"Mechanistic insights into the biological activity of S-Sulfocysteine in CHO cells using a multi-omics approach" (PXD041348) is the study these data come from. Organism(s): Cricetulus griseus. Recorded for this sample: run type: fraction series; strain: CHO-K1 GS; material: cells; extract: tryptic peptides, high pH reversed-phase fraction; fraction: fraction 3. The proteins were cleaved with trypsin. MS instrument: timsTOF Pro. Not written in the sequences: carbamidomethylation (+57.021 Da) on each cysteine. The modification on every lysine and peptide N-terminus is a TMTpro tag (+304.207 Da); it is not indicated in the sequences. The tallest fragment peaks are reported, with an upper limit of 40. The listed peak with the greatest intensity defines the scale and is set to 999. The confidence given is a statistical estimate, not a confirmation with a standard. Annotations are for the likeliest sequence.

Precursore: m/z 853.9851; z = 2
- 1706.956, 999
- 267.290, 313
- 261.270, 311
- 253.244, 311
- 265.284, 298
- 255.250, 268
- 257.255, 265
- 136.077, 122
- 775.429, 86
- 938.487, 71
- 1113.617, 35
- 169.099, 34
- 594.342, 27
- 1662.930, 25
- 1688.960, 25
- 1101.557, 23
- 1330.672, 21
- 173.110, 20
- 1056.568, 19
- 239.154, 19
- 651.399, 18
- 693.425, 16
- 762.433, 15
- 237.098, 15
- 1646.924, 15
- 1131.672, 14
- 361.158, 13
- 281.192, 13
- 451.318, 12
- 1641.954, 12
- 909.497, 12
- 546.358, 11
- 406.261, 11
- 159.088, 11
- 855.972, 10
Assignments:
y1 +K	451.318
y3 +AE	651.399
y7	1113.617
b1 +T	406.261
b3 +ST	594.342
b5 +PA	762.433
b6 +F	909.497
b7 +F	1056.568
precursor	1706.956
Proposed peptide: TSTPAFFAEK - 0.90
Modified residues: only the fixed ones | Calculated mass: 1705.9536 Da | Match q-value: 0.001